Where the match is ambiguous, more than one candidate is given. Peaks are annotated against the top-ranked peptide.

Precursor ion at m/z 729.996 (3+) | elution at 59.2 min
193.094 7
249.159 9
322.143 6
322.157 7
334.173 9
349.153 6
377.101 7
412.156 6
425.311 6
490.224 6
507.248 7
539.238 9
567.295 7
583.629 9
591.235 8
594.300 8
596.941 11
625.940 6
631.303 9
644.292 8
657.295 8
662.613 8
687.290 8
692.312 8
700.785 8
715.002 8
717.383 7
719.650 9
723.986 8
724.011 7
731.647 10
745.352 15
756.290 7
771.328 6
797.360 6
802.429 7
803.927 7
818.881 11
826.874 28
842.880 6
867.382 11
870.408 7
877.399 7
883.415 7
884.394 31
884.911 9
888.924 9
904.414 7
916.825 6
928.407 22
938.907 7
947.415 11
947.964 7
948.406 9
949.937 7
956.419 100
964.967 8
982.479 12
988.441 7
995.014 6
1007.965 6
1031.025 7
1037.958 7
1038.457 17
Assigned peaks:
| m/z | ion |
|---|---|
| 249.16 | a2+ |
| 334.17 | b3+ |
| 539.24 | y4+ |
| 723.99 | precursor-H2O+++ |
| 745.35 | y12++ |
| 826.87 | y13++ |
| 867.38 | b8-H2O+ |
| 884.39 | y14++ |
| 947.42 | y16-H2O++ |
| 956.42 | y16++ |
| 1037.96 | y17++ |
| 1038.46 | y17++ isotope |
Candidate: LYGSDYSVYTHSYLC[+57.0215]FGR (0.90)
Molecular formula: C100H138N24O30S
Monoisotopic mass: 2186.9731 Da
Matched intensity: 39%
Backbone bonds with an ion: 7 of 17
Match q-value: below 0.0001
Taxon: Homo sapiens
Measured neutral mass: 2186.966 Da

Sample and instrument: The biological source of the sample is Homo sapiens. Sample details: material: esophagogastric junction tissue. The sample was digested using trypsin. Measurements were performed with autoflex as the instrument.